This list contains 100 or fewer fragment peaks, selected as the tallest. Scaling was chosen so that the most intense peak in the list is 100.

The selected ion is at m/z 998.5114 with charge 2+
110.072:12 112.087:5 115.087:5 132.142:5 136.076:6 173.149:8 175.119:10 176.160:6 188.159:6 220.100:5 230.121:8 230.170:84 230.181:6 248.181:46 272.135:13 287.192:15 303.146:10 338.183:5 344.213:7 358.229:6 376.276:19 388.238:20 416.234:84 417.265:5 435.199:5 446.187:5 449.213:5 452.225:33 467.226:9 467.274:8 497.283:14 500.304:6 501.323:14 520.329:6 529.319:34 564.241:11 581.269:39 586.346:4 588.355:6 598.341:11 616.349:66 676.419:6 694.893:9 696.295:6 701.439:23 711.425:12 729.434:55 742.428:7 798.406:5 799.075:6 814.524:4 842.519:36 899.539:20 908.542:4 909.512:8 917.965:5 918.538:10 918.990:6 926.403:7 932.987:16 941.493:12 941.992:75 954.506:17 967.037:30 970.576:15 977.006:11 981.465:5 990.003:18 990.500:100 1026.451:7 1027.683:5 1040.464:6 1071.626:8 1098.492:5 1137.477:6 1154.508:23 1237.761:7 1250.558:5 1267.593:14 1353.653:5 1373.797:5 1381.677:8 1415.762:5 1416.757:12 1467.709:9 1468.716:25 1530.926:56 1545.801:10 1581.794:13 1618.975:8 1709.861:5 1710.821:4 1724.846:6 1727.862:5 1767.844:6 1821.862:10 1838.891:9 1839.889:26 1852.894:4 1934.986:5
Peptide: (tmt)-GEISIIGATTQDEYRN
ID confidence: 0.99
Could also be: n/a
Molecular formula: C82[13C]4H139N22[15N]O31 | Precursor error: -1.5 ppm | Bond coverage: 12 of 15 | Source protein: ATP-dependent Clp protease ATP-binding subunit ClpL (clpL, Q99R88) | Cleavage: one end was not made by the enzyme
Fragment assignments: 112.087 (immonium R-NH3) | 136.076 (immonium Y) | 230.170 (cleaved tag) | 272.135 (y2-NH3) | 287.192 (b1) | 388.238 (a2) | 416.234 (b2) | 435.199 (y3-NH3) | 446.187 (int(TTQD)) | 449.213 (int(EYR)) | 452.225 (y3) | 501.323 (a3) | 529.319 (b3) | 564.241 (y4-NH3) | 581.269 (y4) | 588.355 (a4) | 598.341 (b4-H2O) | 616.349 (b4) | 696.295 (y5) | 701.439 (a5) | 711.425 (b5-H2O) | 729.434 (b5) | 814.524 (a6) | 842.519 (b6) | 899.539 (b7) | 970.576 (b8) | 990.003 (p-NH3^2) | 1026.451 (y8) | 1071.626 (b9) | 1137.477 (y10-NH3) | 1154.508 (y10) | 1250.558 (y11-NH3) | 1267.593 (y11) | 1415.762 (b12) | 1467.709 (y13)

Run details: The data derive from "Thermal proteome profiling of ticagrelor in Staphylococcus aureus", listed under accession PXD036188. The sample was obtained from Staphylococcus aureus. The sample: tmt mix: ticagrelor doses and temperatures (2D thermal proteome profiling). The peptides result from digestion with trypsin. Note that the instrument was Q Exactive.